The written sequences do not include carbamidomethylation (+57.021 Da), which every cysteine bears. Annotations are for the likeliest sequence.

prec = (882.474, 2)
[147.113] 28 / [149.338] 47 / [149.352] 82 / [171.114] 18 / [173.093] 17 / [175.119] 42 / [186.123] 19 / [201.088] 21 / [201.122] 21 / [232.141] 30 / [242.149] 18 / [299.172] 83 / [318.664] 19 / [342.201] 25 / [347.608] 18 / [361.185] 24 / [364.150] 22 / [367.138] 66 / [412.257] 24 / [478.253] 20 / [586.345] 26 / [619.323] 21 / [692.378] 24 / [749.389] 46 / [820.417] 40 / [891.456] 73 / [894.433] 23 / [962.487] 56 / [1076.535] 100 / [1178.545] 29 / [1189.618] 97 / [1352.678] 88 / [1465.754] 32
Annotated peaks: 175.119 y1, 232.141 y2, 361.185 y3, 749.389 y7, 820.417 y8, 891.456 y9, 962.487 y10, 1076.535 y11, 1352.678 y13, 1465.754 y14, 171.114 b2, 299.172 b3, 412.257 b4, 1189.618 b12, 201.122 int(SL), 242.149 int(QL)
Peptide matches:
1. AVQLYLNAAASSLTEGR (near certain)
Formula: C76H126N22O26 | Calculated mass: 1762.9214 Da | Explained intensity: 61% | Bonds covered: 12 of 16 | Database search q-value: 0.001 | Measured neutral mass: 1762.933 Da

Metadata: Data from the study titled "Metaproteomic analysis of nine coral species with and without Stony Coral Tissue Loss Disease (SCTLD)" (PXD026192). Sample details: organism: Diploria labyrinthiformis; material: coral nubbin (tissue with skeleton). enzyme=trypsin. Acquisition was done on Orbitrap Fusion Lumos.